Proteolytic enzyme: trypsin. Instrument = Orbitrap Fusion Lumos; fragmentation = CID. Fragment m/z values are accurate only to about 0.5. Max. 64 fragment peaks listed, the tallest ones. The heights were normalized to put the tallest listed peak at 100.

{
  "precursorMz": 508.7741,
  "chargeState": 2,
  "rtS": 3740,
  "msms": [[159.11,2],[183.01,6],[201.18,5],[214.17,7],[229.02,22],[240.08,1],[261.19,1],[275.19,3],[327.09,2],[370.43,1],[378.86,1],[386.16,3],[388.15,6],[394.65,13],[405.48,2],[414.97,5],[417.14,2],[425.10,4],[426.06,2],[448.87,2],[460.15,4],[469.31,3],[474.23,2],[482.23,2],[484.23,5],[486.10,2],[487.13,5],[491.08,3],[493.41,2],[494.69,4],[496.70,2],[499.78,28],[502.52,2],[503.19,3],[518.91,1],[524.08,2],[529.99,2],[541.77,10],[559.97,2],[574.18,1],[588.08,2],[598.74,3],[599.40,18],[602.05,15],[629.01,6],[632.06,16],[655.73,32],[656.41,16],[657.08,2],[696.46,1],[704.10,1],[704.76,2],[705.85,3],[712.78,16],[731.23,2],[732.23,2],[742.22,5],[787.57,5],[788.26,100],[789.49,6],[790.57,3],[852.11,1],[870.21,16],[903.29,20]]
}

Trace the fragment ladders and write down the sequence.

Since the precursor at m/z 508.7741 has charge 2+, its neutral mass is 1015.534 Da.

Take water plus a proton (19.018) as the start and read the y series from the C-terminus:
y2 275.19: +256.17 = tentatively K/Q + K/Q
y3 388.15: +112.96 = L/I
y4 487.13: +98.98 = V
y5 602.05: +114.92 = D
y6 788.26: +186.21 = W
y7 903.29: +115.03 = D
MH+ minus the last y ion: 113.25 = L/I

b ladder, read from the N-terminal end, beginning with a proton (1.007):
b(n) 229.02: +228.01 = a stretch that the mass alone does not identify
b(n) 414.97: +185.95 = W
b(n) 529.99: +115.02 = D
b(n) 629.01: +99.02 = V
b(n) 742.22: +113.21 = L/I
b(n) 870.21: +127.99 = K/Q
Going from the last b ion to the whole peptide (MH+ minus water): 128.32 = K/Q

Peptide match IDWDVLQK; calc. mass 1015.534 Da. The steps do not tell L from I or K from Q, so the letters chosen there are not shown by the ladders.

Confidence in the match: very high, 99%
Assigned peaks:
b2	229.02
y2	275.19
y3	388.15
y6 2+	394.65
b3	414.97
y4	487.13
precursor-H2O 2+	499.78
b4	529.99
y5	602.05
b5	629.01
b6	742.22
y6	788.26
b7	870.21
y7	903.29